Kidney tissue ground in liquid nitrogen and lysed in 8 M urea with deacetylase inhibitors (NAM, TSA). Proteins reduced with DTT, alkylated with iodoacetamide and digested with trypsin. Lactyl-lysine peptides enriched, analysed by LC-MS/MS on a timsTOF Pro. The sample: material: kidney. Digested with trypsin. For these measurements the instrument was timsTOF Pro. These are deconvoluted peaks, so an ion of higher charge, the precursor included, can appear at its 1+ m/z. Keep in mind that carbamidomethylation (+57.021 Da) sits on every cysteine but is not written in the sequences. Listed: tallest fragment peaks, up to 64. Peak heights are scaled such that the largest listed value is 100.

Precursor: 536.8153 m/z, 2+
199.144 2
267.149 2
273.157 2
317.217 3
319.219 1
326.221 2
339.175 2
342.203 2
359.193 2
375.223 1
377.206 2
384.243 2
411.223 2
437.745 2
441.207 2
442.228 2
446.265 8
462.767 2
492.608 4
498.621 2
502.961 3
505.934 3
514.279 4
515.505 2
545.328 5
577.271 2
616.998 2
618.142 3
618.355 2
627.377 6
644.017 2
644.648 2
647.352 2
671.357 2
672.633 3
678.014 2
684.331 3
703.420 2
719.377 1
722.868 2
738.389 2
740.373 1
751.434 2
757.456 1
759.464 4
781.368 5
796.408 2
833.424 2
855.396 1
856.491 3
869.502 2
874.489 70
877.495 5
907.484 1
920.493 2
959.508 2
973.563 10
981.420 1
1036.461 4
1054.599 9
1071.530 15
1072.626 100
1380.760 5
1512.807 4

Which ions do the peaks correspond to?
199.144 [b2+], 317.217 [y3+], 342.203 [internal VEI], 437.745 [y7++], 446.265 [y4+], 545.328 [y5+], 627.377 [b5+], 738.389 [b6-H2O+], 759.464 [y6+], 856.491 [y7-H2O+], 869.502 [b7+], 874.489 [y7+], 973.563 [y8+], 1072.626 [precursor+]

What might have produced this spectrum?
1) VVDK(+86.04)VEIGK, highly likely, 90%

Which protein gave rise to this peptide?
Nuclear pore membrane glycoprotein 210 (Nup210, Q9QY81), residues 985 to 993.